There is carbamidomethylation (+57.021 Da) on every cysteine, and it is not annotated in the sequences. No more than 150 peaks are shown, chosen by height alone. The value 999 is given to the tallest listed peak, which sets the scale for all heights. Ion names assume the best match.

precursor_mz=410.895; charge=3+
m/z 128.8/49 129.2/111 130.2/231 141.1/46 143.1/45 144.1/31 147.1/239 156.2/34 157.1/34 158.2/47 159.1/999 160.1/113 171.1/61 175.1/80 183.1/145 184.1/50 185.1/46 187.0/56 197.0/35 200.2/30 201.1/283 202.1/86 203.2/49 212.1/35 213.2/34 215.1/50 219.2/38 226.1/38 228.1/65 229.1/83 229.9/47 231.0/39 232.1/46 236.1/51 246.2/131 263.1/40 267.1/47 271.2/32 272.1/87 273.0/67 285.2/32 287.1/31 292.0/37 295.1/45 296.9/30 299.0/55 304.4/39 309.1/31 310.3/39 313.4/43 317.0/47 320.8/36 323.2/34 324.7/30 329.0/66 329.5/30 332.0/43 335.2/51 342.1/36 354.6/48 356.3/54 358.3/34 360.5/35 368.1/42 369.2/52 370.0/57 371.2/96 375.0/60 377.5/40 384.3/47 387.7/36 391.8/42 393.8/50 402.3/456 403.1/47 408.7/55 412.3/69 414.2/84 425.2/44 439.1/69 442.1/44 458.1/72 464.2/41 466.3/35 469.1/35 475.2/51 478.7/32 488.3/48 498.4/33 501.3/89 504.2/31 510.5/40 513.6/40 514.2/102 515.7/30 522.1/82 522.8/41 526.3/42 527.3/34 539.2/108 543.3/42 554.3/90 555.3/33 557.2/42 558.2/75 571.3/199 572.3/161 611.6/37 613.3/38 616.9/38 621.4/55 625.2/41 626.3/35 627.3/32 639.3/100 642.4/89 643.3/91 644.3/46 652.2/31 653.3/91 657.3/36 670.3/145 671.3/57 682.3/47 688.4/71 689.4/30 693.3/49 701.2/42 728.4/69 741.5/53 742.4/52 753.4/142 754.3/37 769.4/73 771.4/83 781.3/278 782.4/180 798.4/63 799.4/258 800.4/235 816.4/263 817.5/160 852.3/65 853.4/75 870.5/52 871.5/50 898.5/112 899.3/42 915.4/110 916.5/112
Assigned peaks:
mz,ion
147.1,y1
246.2,y2
488.3,y4
816.4,y7
915.4,y8
187.0,b2
129.2,y1-H2O
229.1,y2-NH3
159.1,a2
817.5,y7 13C
Shortlist: {"SVEVGDRLEVK": "99%"}
Calculated monoisotopic mass: 1229.6616 Da; From protein: Exoribonuclease II (Tery_3730, Q10Y88); Species: Trichodesmium erythraeum; Order taken from the database: S1-V2, G5-R7, L8-E9

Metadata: The sample was taken from Trichodesmium erythraeum IMS101. Sample conditions: strain: IMS101. Proteins were digested with trypsin. MS instrument: Orbitrap Fusion. Fragment tolerance: 0.5 m/z.